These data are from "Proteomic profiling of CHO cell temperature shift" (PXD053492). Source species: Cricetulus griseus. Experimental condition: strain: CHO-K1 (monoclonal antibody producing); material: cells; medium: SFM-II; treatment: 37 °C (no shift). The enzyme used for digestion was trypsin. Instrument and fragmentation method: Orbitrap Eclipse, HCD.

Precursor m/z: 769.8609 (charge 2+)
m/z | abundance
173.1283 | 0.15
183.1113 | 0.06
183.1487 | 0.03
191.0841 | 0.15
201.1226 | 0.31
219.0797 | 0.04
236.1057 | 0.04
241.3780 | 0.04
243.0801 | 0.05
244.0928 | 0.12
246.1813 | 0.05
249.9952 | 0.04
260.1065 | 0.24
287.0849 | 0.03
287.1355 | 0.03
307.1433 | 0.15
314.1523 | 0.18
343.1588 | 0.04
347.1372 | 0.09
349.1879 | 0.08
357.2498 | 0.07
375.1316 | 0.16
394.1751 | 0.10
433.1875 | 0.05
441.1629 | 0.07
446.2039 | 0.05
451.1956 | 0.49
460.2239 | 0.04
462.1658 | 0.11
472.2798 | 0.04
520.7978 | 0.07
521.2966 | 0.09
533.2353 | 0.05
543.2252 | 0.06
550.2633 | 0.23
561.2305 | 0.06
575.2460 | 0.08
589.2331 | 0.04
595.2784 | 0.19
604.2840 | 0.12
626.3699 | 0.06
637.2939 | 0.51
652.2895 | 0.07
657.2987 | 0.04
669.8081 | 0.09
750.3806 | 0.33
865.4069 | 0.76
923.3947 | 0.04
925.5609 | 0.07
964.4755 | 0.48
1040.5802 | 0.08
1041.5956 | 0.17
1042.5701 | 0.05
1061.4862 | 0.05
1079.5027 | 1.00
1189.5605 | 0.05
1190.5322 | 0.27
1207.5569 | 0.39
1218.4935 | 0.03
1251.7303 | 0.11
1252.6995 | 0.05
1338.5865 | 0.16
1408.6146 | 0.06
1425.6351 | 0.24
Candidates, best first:
1) ISMQDVDLSVGSC[Carbamidomethyl]K (very strong, 99%)
Modifications: carbamidomethylation on C13
Formula: C62H107N17O24S2
Calculated monoisotopic mass: 1537.7116 Da
Precursor error: -2.8 ppm
Intensity explained: 79%
Bond coverage: 12 of 13
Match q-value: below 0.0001
Measured neutral mass: 1537.707 Da
What each peak is: {"y2+ +C[Carbamidomethyl]K": 307.14, "y3+ +S": 394.18, "y4+ +G": 451.20, "y5+ +V": 550.26, "y6+ +S": 637.29, "y7+ +L": 750.38, "y8+ +D": 865.41, "y9+ +V": 964.48, "y10+ +D": 1079.50, "y11+ +Q": 1207.56, "y11++": 604.28, "y12++ +M": 669.81, "y13+ +S": 1425.64, "b2+ +IS": 201.12, "b4+ +MQ": 460.22, "b5+ +D": 575.25, "y4-H2O+": 433.19, "y5-NH3+": 533.24, "y10-H2O+": 1061.49, "y11-H2O+": 1189.56, "y11-NH3+": 1190.53, "y11-H2O++": 595.28, "y13-NH3+": 1408.61, "b2-H2O+": 183.11, "b3-H2O+": 314.15, "a2+": 173.13, "int SM-CO": 191.08, "int SM": 219.08, "int QD": 244.09, "int MQ": 260.11, "int QDV": 343.16, "int SMQ": 347.14, "int MQD": 375.13, "int SMQD": 462.17}